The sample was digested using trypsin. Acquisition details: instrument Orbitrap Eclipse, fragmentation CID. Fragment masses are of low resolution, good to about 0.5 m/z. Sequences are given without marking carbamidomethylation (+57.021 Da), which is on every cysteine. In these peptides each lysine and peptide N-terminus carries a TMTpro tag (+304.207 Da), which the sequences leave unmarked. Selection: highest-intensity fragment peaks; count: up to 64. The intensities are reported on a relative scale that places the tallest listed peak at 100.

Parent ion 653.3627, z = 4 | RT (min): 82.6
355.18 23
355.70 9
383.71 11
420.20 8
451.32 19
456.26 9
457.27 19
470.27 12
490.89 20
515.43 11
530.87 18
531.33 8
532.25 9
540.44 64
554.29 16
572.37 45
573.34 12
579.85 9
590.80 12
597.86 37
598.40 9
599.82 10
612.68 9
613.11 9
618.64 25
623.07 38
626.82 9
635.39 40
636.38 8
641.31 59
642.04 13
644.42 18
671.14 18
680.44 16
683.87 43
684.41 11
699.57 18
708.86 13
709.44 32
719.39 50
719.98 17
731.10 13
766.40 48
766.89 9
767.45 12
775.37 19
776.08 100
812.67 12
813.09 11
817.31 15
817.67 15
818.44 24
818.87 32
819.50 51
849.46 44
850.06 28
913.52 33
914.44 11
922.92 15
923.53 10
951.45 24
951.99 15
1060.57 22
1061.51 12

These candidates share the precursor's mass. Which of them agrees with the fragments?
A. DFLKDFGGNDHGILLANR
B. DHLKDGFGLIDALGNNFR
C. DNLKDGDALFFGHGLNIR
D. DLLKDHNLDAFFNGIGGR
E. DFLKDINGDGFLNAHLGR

C, which is DNLKDGDALFFGHGLNIR. b and y ions matched: 8 for A, 5 for B, 27 for C, 10 for D and 7 for E.

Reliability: very high
What each peak is:
* 515.43 = y(4)
* 572.37 = y(5)
* 709.44 = y(6)
* 355.18 = y(6)(2+)
* 766.40 = y(7)
* 383.71 = y(7)(2+)
* 913.52 = y(8)
* 457.27 = y(8)(2+)
* 1060.57 = y(9)
* 530.87 = y(9)(2+)
* 623.07 = y(11)(2+)
* 708.86 = y(13)(2+)
* 420.20 = b(1)
* 540.44 = b(4)(2+)
* 597.86 = b(5)(2+)
* 683.87 = b(7)(2+)
* 719.39 = b(8)(2+)
* 776.08 = b(9)(2+)
* 849.46 = b(10)(2+)
* 922.92 = b(11)(2+)
* 951.45 = b(12)(2+)
* 680.44 = y(12)(2+) or b(13)(3+)
* 766.89 = y(14)(2+) or b(9)-H2O(2+)
* 573.34 = y(5) M+1
* 914.44 = y(8) M+1
* 1061.51 = y(9) M+1